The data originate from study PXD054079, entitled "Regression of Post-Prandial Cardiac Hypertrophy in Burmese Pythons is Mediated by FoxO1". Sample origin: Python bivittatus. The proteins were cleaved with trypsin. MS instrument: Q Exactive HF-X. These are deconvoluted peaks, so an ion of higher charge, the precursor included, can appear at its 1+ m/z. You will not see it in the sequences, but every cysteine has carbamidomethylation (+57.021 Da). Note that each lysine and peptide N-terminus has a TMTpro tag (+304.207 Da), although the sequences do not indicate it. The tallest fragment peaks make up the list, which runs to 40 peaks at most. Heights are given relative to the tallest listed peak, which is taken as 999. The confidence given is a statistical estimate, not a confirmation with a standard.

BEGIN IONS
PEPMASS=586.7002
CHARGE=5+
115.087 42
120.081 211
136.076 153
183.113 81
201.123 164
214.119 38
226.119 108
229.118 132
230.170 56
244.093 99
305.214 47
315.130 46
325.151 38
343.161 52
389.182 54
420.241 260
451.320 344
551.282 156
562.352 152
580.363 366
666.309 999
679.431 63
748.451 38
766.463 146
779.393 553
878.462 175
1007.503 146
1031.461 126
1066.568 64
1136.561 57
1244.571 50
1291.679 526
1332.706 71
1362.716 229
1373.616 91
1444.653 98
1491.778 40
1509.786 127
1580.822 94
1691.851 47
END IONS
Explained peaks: no ion series assigned
Top hit: no peptide assigned
Measured neutral mass: 2928.465 Da